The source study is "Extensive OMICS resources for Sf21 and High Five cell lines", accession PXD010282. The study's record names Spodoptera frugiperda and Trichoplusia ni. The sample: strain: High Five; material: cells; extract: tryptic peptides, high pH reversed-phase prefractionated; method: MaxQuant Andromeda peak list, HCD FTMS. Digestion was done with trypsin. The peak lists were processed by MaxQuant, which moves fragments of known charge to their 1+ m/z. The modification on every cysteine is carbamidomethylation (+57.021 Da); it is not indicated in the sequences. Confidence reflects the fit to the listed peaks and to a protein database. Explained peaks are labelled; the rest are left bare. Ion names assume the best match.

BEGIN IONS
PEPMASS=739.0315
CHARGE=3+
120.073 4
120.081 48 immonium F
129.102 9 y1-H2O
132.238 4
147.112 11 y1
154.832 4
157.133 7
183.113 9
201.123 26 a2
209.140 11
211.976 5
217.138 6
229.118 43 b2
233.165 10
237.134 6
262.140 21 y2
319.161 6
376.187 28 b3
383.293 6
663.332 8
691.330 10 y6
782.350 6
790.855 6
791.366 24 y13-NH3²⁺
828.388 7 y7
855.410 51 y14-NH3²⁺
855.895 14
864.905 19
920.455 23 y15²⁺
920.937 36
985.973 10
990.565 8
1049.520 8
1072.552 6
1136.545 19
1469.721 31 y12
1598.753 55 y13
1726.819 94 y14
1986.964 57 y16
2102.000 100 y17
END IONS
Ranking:
1. LDFLQEGWRLEHSNVEDK (0.99)
Modifications: none
Chemical formula: C98H147N27O32
Explained intensity: 74%
Bonds covered: 10 of 17
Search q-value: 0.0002
Observed mass: 2214.073 Da